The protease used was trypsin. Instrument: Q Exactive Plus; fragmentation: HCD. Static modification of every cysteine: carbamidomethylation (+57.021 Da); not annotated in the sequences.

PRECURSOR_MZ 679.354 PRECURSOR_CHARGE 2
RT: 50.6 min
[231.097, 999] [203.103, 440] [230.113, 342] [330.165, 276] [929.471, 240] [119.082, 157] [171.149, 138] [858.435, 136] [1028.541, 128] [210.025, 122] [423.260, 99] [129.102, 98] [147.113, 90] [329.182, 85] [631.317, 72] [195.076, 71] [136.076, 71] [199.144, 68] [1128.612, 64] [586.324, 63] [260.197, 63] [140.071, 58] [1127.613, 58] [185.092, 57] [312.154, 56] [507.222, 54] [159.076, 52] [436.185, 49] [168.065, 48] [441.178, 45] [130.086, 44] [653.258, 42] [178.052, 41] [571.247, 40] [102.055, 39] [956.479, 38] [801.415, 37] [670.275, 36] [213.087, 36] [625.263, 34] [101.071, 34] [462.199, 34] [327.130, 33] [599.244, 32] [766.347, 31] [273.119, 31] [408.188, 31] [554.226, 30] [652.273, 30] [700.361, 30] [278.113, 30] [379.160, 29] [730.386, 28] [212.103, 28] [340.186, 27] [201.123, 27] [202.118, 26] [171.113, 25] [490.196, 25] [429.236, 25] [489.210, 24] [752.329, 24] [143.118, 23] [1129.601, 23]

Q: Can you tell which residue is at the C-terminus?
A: Lysine (K)

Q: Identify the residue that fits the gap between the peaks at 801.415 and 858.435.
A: Observed 57.020, residue mass 57.021, matched to glycine (G).

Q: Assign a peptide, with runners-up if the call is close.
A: TQ[+0.9840]VVAGTNYYIK (98%)

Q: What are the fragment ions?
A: 231.097 -> b2, 203.103 -> a2, 230.113 -> internal AGT, 330.165 -> b3, 929.471 -> y8, 171.149 -> internal VV-28, 858.435 -> y7, 1028.541 -> y9, 423.260 -> y3, 129.102 -> y1-18, 147.113 -> y1, 329.182 -> internal VAGT, 136.076 -> Y immonium, 199.144 -> internal VV, 1128.612 -> y10 isotope, 586.324 -> y4, 260.197 -> y2, 1127.613 -> y10, 312.154 -> b3-18, 159.076 -> internal GT, 436.185 -> internal GTNY, 441.178 -> internal NYY, 130.086 -> y1-17, 801.415 -> y6, 213.087 -> b2-18, 273.119 -> internal GTN, 700.361 -> y5, 278.113 -> internal NY, 379.160 -> internal TNY, 212.103 -> internal AGT-18, 171.113 -> internal VA, 429.236 -> b4, 143.118 -> internal VA-28